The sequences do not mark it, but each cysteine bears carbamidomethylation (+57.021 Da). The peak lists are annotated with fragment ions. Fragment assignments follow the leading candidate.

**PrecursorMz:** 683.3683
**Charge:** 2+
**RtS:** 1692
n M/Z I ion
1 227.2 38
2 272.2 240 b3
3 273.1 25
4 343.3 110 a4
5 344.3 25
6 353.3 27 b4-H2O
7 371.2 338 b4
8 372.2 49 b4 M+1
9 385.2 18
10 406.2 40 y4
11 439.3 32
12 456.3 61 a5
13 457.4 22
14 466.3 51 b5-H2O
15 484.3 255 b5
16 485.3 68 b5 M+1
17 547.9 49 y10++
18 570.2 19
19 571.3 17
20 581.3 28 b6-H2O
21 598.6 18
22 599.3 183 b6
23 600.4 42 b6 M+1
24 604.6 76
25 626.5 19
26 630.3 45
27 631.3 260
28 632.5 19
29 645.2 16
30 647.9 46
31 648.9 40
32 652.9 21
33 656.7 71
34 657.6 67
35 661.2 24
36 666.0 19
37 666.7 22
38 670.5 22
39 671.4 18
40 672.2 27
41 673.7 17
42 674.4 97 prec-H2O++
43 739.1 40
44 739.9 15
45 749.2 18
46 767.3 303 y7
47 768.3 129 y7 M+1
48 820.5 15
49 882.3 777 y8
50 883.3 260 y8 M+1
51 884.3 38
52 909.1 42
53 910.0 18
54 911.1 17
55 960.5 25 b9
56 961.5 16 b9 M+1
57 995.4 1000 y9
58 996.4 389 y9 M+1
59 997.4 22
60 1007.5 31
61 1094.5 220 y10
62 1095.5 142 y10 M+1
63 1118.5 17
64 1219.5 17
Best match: TGLVIDPTYSATK
Match confidence: 0.99
Runners-up: none
Formula: C61H100N14O21; Calculated mass: 1364.7187 Da; Error: +2.4 ppm; Cleavages seen: 5 of 12; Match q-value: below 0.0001; Neutral mass: 1364.722 Da; Residues whose order the peaks leave open: T1-L3, P7-Y9, S10-K13

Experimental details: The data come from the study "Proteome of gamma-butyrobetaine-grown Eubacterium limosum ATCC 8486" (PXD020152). The sample derives from Eubacterium limosum. Sample details: strain: ATCC 8486; genome: CP019962.1; material: cells; treatment: gamma-butyrobetaine as growth substrate; dose: 50 mM; medium: defined anaerobic low salt medium. Enzymatic digestion was performed using trypsin. Data acquired on Orbitrap Fusion. Fragment masses are of low resolution, good to about 0.5 m/z.